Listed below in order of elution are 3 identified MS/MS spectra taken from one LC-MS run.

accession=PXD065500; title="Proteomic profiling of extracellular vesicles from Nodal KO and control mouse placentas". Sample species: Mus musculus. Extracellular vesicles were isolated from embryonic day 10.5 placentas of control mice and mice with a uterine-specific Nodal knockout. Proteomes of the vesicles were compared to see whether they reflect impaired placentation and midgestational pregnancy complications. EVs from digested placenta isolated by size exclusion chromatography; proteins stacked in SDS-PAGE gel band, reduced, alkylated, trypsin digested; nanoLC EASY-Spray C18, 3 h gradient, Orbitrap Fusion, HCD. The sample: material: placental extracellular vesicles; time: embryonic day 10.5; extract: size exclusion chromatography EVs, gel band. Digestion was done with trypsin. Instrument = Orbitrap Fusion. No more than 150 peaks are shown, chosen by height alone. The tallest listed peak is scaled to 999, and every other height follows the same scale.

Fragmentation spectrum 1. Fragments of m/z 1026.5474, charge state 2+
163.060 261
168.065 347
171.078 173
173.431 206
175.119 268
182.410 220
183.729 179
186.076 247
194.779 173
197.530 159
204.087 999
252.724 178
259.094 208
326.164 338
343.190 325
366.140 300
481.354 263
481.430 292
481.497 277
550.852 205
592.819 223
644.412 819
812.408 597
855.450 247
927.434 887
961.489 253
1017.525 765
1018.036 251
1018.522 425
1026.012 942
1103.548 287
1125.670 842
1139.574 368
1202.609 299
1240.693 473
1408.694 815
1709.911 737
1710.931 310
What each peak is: y(1) +R at 175.119, y(6) at 644.412, y(11) at 1125.670, y(12) +D at 1240.693, y(17) at 1709.911, y(17)++ at 855.450, b(2) +WR at 343.190, b(7) at 812.408, b(8) +D at 927.434, b(10) +IV at 1139.574, b(13) +PGD at 1408.694, b(2)-NH3 at 326.164, y(17) isotope at 1710.931
Sequence: WRPVASDDIVPGDIVSIGR, probability 0.90

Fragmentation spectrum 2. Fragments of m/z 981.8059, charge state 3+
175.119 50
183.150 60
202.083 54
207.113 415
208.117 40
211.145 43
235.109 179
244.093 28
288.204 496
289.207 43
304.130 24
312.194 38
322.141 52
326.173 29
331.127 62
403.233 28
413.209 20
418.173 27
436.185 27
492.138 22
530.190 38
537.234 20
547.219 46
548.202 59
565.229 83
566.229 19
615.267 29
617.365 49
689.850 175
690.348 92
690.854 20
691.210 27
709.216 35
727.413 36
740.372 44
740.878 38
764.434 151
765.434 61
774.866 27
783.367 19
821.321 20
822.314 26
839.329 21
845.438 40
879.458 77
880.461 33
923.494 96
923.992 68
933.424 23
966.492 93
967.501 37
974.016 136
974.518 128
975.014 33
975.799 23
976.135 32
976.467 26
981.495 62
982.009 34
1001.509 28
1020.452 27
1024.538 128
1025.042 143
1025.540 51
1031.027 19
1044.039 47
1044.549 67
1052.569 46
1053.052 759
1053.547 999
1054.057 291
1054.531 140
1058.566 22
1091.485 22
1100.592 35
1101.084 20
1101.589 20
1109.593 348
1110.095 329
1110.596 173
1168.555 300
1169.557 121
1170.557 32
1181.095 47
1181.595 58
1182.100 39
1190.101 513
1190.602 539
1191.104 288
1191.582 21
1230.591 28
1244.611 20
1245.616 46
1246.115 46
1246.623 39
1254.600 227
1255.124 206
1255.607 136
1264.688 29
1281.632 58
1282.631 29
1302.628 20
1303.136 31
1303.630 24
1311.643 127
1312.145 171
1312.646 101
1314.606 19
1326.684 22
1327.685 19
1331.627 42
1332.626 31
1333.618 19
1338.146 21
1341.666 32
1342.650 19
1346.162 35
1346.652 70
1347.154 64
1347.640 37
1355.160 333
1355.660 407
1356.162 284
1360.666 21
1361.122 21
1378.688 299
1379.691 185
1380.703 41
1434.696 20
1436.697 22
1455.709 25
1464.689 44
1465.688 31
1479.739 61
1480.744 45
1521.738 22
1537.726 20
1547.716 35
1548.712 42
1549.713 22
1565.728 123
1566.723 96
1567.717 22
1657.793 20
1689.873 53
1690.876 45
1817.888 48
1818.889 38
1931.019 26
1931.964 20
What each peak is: y(1) +R at 175.119, y(2) +I at 288.204, y(3) +D at 403.233, y(5) +TL at 617.365, y(6) +F at 764.434, y(7) +D at 879.458, y(8) +S at 966.492, y(10) +DS at 1168.555, y(11) +I at 1281.632, y(12) +P at 1378.688, y(12)++ at 689.850, y(13) +T at 1479.739, y(13)++ at 740.372, y(15) +PI at 1689.873, y(15)++ at 845.438, y(16)++ +R at 923.494, y(17)++ +T at 974.016, y(18)++ +T at 1024.538, y(19)++ +G at 1053.052, y(20)++ +L at 1109.593, y(21)++ +C[+58.0055] at 1190.101, y(23)++ +NE at 1311.643, y(24)++ +S at 1355.160, b(2) +SF at 235.109, b(3) +S at 322.141, b(4) +N at 436.185, b(5) +E at 565.229, b(7) +C[+58.0055]L at 839.329, b(13) at 1464.689, b(14) +T at 1565.728, b(14)++ at 783.367, y(12)-H2O at 1360.666, y(19)-H2O++ at 1044.039, y(19)-NH3++ at 1044.549, y(20)-H2O++ at 1100.592, y(21)-H2O++ at 1181.095, y(22)-H2O++ at 1245.616, y(23)-H2O++ at 1302.628, y(24)-H2O++ at 1346.162, y(24)-NH3++ at 1346.652, b(3)-H2O at 304.130, b(4)-H2O at 418.173, b(5)-H2O at 547.219, b(5)-NH3 at 548.202, b(6)-NH3 at 709.216, b(7)-H2O at 821.321, b(14)-H2O at 1547.716, b(14)-NH3 at 1548.712, a(2) at 207.113, a(5) at 537.234, a(13) at 1436.697, a(14) at 1537.726, parent-H2O+++ at 975.799, internal PI-CO at 183.150, internal SN at 202.083, internal PI at 211.145, internal NE at 244.093, internal PIT at 312.194, internal PID at 326.173, internal SNE at 331.127, internal PIDS at 413.209, internal SNEC[+58.0055] at 492.138, internal PIDSSD at 615.267, a(2) isotope at 208.117, y(2) isotope at 289.207, b(5) isotope at 566.229, y(12)++ isotope at 690.348, y(12)++ 2nd isotope at 690.854, y(13)++ isotope at 740.878, y(6) isotope at 765.434, y(7) isotope at 880.461, y(16)++ isotope at 923.992, y(8) isotope at 967.501, y(17)++ isotope at 974.518, y(17)++ 2nd isotope at 975.014, parent-H2O+++ isotope at 976.135, parent-H2O+++ 2nd isotope at 976.467, y(18)++ isotope at 1025.042, y(18)++ 2nd isotope at 1025.540, y(19)++ isotope at 1053.547, y(19)++ 2nd isotope at 1054.057, y(20)-H2O++ isotope at 1101.084, y(20)-H2O++ 2nd isotope at 1101.589, y(20)++ isotope at 1110.095, y(20)++ 2nd isotope at 1110.596, y(10) isotope at 1169.557, y(10) 2nd isotope at 1170.557, y(21)-H2O++ isotope at 1181.595, y(21)-H2O++ 2nd isotope at 1182.100, y(21)++ isotope at 1190.602, y(21)++ 2nd isotope at 1191.104, y(22)-H2O++ isotope at 1246.115, y(22)-H2O++ 2nd isotope at 1246.623, y(11) isotope at 1282.631, y(23)-H2O++ isotope at 1303.136, y(23)-H2O++ 2nd isotope at 1303.630, y(23)++ isotope at 1312.145, y(23)++ 2nd isotope at 1312.646, y(24)-NH3++ isotope at 1347.154, y(24)-NH3++ 2nd isotope at 1347.640, y(24)++ isotope at 1355.660, y(24)++ 2nd isotope at 1356.162, y(12) isotope at 1379.691, y(12) 2nd isotope at 1380.703, b(13) isotope at 1465.688, y(13) isotope at 1480.744, b(14)-NH3 isotope at 1549.713, b(14) isotope at 1566.723, b(14) 2nd isotope at 1567.717, y(15) isotope at 1690.876
Sequence: SFSNEC[+58.0055]LGTTRPITPIDSSDFTLDIR, probability 0.90

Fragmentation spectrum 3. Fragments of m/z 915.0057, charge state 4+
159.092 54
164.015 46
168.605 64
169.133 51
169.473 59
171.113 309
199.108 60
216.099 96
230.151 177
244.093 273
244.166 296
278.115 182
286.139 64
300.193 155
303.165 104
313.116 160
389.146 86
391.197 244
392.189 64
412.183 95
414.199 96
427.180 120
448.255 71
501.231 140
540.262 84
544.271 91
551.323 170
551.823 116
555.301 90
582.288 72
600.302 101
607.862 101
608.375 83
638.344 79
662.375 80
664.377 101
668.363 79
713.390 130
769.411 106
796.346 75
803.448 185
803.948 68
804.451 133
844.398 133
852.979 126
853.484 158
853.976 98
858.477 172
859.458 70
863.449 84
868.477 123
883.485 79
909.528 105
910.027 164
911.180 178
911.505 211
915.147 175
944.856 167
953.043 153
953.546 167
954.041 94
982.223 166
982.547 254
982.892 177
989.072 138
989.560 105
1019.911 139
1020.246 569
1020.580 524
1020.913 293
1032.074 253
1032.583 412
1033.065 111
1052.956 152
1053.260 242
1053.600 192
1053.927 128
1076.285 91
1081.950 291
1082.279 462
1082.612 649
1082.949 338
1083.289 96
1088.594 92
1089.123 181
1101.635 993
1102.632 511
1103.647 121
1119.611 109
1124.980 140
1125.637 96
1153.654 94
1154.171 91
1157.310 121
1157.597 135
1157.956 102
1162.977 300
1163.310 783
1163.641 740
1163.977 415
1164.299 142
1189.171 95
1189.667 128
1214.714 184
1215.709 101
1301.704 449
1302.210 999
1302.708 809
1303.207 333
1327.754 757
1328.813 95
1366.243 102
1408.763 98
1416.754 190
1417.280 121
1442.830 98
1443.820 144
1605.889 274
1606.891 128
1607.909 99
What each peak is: y(2) +PK at 244.166, y(4) +GF at 448.255, y(10) at 1101.635, y(10)++ at 551.323, y(11) +L at 1214.714, y(11)++ at 607.862, y(13) +DL at 1442.830, y(14) +Y at 1605.889, y(14)++ at 803.448, y(15)++ +V at 852.979, y(16)++ +L at 909.528, y(17)++ +S at 953.043, y(19)++ +SA at 1032.074, y(24)++ at 1301.704, y(27)+++ +LTK at 982.223, y(28)+++ +L at 1019.911, y(30)+++ +SV at 1081.950, y(32)+++ +DQ at 1162.977, b(2) +AV at 171.113, b(3) +D at 286.139, b(4) +Q at 414.199, b(5) +S at 501.231, b(6) +V at 600.302, b(7) +L at 713.390, b(6)-H2O at 582.288, b(13)-NH3++ at 668.363, internal QS at 216.099, internal TK at 230.151, internal DQ at 244.093, internal SVL at 300.193, internal YDL at 392.189, internal PEAE at 427.180, internal PEAEL at 540.262, y(10)++ isotope at 551.823, y(14)++ isotope at 803.948, y(15)++ isotope at 853.484, y(15)++ 2nd isotope at 853.976, y(16)++ isotope at 910.027, y(17)++ isotope at 953.546, y(17)++ 2nd isotope at 954.041, y(27)+++ isotope at 982.547, y(27)+++ 2nd isotope at 982.892, y(19)++ isotope at 1032.583, y(30)+++ isotope at 1082.279, y(30)+++ 2nd isotope at 1082.612, y(30)+++ 3rd isotope at 1082.949, y(10) isotope at 1102.632, y(10) 2nd isotope at 1103.647, y(32)+++ isotope at 1163.310, y(32)+++ 2nd isotope at 1163.641, y(32)+++ 3rd isotope at 1163.977, y(11) isotope at 1215.709, y(24)++ isotope at 1302.210, y(24)++ 2nd isotope at 1302.708, y(24)++ 3rd isotope at 1303.207, y(13) isotope at 1443.820, y(14) isotope at 1606.891, y(14) 2nd isotope at 1607.909
Sequence: AVDQSVLLTKPEAELSASLVYDLLPVKDLTGFPK, probability 0.99